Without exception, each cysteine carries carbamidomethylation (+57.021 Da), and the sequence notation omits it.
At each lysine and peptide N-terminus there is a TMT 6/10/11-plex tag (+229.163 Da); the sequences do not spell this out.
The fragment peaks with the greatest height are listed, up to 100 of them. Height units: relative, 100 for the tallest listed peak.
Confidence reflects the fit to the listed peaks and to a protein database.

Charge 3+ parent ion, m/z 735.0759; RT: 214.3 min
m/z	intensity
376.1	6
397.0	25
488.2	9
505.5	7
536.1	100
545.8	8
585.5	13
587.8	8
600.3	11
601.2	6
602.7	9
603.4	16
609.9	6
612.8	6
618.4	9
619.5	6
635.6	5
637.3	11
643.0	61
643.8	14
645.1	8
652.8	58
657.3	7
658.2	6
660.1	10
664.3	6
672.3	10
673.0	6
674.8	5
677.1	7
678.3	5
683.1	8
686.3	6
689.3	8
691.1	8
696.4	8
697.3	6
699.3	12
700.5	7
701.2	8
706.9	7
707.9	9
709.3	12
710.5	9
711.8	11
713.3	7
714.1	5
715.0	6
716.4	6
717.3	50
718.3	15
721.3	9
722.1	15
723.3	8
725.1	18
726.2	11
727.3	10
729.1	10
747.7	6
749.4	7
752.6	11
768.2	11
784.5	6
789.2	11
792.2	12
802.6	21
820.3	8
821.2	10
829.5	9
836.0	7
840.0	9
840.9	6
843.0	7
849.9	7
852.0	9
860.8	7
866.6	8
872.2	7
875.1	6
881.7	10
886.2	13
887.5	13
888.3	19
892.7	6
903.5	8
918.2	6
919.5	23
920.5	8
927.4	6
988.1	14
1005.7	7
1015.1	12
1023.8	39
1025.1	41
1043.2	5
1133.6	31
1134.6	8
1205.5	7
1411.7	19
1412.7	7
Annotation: y4++ at 397.0, y6++ +YD at 536.1, y8++ +VD at 643.0, y11++ +GFD at 802.6, y13++ +GI at 887.5, b4+ at 600.3, b5+ +G at 657.3, b7+ +FD at 919.5, b9+ +VD at 1133.6, b11+ +YD at 1411.7, b14++ +FLK at 1015.1, b7+ 13C at 920.5, b9+ 13C at 1134.6, b11+ 13C at 1412.7
Leading candidate: SLGIGFDVDYDFLKR - 99%
PTMs: only the fixed ones; Monoisotopic mass: 2202.2090 Da; Backbone bonds with an ion: 7 of 14; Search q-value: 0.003; Neutral mass: 2202.206 Da; Termini: one end was not made by the enzyme; Order not fixed by the main ion series: S1-L2, G3-I4, F6-D7, V8-D9, Y10-D11, F12-K14

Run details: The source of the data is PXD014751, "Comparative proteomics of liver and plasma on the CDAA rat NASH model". Species of origin: Rattus norvegicus. Experimental condition: strain: Han Wistar (RjHan:WI); time: 12 weeks on diet; diet: CDAA and CSAA animals mixed in one TMT plex. The proteins underwent trypsin digestion. Instrument = Orbitrap Fusion Lumos; fragmentation = CID. Fragment masses are of low resolution, good to about 0.5 m/z.